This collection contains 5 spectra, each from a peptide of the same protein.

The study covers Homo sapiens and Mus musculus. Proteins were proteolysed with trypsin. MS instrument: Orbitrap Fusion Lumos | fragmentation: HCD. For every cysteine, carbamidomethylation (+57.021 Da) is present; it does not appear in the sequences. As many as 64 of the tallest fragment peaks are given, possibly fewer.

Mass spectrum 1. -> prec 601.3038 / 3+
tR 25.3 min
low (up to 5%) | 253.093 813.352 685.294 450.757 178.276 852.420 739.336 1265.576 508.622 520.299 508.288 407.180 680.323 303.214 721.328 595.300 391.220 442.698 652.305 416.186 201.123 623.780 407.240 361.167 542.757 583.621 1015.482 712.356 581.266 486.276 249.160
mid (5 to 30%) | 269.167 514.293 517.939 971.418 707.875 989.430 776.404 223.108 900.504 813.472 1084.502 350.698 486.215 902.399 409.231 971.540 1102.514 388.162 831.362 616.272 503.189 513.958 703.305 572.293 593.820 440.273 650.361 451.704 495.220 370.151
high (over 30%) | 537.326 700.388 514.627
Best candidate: SYHDLSQASLYPHRK
Est. probability: 0.99
Not ruled out: none
Ion assignments: 201.123 = int LS, 223.108 = a2, 253.093 = int HD, 269.167 = y4(2+), 303.214 = y2, 350.698 = y5(2+), 370.151 = b3-H2O, 388.162 = b3, 391.220 = int PHR, 407.180 = b7-H2O(2+), 407.240 = y6(2+), 416.186 = b7(2+), 440.273 = y3, 442.698 = b8-H2O(2+), 450.757 = y7(2+), 451.704 = b8(2+), 486.215 = b9-H2O(2+), 486.276 = y8(2+), 495.220 = b9(2+), 503.189 = b4, 517.939 = y13(3+), 520.299 = y4-NH3, 537.326 = y4, 542.757 = b10-H2O(2+), 572.293 = y14(3+), 593.820 = y10(2+), 595.300 = p-H2O(3+), 616.272 = b5, 650.361 = y11(2+), 685.294 = b6-H2O, 700.388 = y5, 703.305 = b6, 707.875 = y12(2+), 776.404 = y13(2+), 813.352 = b7-H2O, 813.472 = y6, 831.362 = b7, 900.504 = y7, 902.399 = b8, 971.418 = b9-H2O, 971.540 = y8, 989.430 = b9, 1084.502 = b10-H2O, 1102.514 = b10, 1265.576 = b11

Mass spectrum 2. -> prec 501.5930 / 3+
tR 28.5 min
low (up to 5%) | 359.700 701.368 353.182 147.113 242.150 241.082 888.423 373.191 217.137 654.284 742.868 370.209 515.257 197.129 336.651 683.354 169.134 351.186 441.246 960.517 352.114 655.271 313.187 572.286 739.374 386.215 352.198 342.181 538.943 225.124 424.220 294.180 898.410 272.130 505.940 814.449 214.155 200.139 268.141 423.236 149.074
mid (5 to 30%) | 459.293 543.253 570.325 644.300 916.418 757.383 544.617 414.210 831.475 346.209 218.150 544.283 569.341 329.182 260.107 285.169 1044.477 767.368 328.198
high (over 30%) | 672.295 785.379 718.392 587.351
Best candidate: RQEEELMQLQAK
Est. probability: 0.99
Not ruled out: none
Ion assignments: 147.113 = y1, 200.139 = y2-H2O, 214.155 = int QL-CO, 218.150 = y2, 242.150 = int QL, 260.107 = int MQ, 268.141 = b2-NH3, 272.130 = b4(2+), 285.169 = b2, 294.180 = y5(2+), 313.187 = int LQA, 328.198 = y3-H2O, 329.182 = y3-NH3, 336.651 = b5(2+), 346.209 = y3, 351.186 = y6-NH3(2+), 359.700 = y6(2+), 370.209 = int QLQ, 373.191 = int LMQ, 386.215 = a3, 414.210 = b3, 441.246 = int QLQA, 459.293 = y4, 515.257 = a4, 543.253 = b4, 570.325 = y5-NH3, 587.351 = y5, 644.300 = a5, 654.284 = b5-H2O, 655.271 = b5-NH3, 672.295 = b5, 701.368 = y6-NH3, 718.392 = y6, 757.383 = a6, 767.368 = b6-H2O, 785.379 = b6, 814.449 = y7-NH3, 831.475 = y7, 888.423 = a7, 898.410 = b7-H2O, 916.418 = b7, 960.517 = y8, 1044.477 = b8

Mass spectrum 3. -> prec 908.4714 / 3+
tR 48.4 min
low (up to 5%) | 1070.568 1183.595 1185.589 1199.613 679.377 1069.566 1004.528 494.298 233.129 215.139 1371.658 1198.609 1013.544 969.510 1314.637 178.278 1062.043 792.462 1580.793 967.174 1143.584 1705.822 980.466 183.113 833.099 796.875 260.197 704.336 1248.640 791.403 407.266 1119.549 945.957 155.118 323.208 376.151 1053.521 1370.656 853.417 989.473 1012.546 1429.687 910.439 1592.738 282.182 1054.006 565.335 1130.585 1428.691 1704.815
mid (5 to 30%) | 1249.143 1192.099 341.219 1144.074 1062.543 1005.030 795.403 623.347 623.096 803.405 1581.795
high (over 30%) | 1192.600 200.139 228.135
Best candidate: NILPYDATRVPLGDEGGYINASFIK
Est. probability: 0.99
Not ruled out: none
Ion assignments: 200.139 = a2, 228.135 = b2, 260.197 = y2, 323.208 = b3-H2O, 341.219 = b3, 376.151 = int PYD, 407.266 = y3, 494.298 = y4, 565.335 = y5, 679.377 = y6, 704.336 = int PYDATR, 792.462 = y7, 1004.528 = y19(2+), 1005.030 = y19(2+) isotope, 1012.546 = y9, 1053.521 = y20-NH3(2+), 1062.043 = y20(2+), 1069.566 = y10, 1070.568 = y10 isotope, 1143.584 = y21(2+), 1183.595 = y22-NH3(2+), 1192.099 = y22(2+), 1198.609 = y11, 1199.613 = y11 isotope, 1248.640 = y23(2+), 1370.656 = y13, 1580.793 = y15, 1581.795 = y15 isotope

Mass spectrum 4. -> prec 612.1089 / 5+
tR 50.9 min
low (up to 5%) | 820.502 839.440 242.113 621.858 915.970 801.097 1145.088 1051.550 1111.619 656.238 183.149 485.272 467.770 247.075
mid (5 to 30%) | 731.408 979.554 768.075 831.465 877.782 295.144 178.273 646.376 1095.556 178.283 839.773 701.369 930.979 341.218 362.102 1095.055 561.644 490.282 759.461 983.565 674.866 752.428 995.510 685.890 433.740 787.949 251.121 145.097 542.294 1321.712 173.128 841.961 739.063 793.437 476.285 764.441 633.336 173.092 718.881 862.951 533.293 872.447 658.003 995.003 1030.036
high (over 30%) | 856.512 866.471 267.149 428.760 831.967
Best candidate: FFMDDVSLIQHTLTCHQYYLQLRK
Est. probability: 0.99
Not ruled out: none
Ion assignments: 267.149 = a2, 295.144 = b2, 362.102 = int MDD, 656.238 = b5, 701.369 = y16(3+), 739.063 = y17(3+), 768.075 = y18(3+), 801.097 = y19(3+), 820.502 = y6, 839.440 = y20(3+), 839.773 = y20(3+) isotope, 877.782 = y21(3+), 930.979 = y14(2+), 983.565 = y7, 995.003 = y15(2+), 995.510 = y15(2+) isotope, 1051.550 = y16(2+), 1111.619 = y8

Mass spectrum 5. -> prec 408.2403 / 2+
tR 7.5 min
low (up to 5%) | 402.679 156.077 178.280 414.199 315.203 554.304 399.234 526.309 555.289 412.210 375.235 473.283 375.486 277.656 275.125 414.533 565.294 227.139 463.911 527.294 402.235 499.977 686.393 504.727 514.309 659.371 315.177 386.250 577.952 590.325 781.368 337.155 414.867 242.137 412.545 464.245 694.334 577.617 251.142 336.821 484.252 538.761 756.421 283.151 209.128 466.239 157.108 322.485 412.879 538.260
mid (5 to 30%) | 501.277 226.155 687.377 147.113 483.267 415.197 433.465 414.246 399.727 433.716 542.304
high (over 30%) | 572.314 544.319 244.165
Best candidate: RSAVSAPK
Est. probability: 0.99
Not ruled out: none
Ion assignments: 147.113 = y1, 226.155 = y2-H2O, 227.139 = y2-NH3, 242.137 = b5-H2O(2+), 244.165 = y2, 251.142 = b5(2+), 277.656 = b6-H2O(2+), 315.177 = b3, 315.203 = y3, 386.250 = a4, 399.234 = p-H2O(2+), 399.727 = p-NH3(2+), 402.235 = y4, 414.246 = b4, 473.283 = a5, 483.267 = b5-H2O, 484.252 = b5-NH3, 501.277 = b5, 544.319 = a6, 554.304 = b6-H2O, 555.289 = b6-NH3, 572.314 = b6, 659.371 = y7

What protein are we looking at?
Tyrosine-protein phosphatase non-receptor type 13 (PTPN13, Q12923, Homo sapiens).